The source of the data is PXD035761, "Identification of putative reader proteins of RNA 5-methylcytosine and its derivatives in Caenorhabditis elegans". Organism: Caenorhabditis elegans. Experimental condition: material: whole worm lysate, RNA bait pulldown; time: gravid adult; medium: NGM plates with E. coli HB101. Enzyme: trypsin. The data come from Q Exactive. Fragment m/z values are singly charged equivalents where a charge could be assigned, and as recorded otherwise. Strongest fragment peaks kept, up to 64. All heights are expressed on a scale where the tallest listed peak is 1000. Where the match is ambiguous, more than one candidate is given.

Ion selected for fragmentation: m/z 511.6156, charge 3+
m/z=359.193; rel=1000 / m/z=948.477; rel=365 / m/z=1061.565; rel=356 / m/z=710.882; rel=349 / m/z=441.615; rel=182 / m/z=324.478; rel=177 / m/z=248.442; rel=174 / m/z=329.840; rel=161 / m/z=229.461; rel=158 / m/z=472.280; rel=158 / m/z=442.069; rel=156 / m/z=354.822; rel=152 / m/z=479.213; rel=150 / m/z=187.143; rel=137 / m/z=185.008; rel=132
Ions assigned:
359.193,y3+
472.280,y4+
479.213,b4+
948.477,b8+
1061.565,b9+
Best candidate: LSYDRLAEILPDK [strong, 90%]
Modified residues: none
Chemical formula: C69H113N17O22
Theoretical neutral mass: 1531.8246 Da
Mass error: +0.2 ppm
Explained intensity: 53%
Backbone bonds with an ion: 4 of 12
Taxon: Caenorhabditis elegans
Stretches of unproven order: L1-D4, R5-E8, P11-K13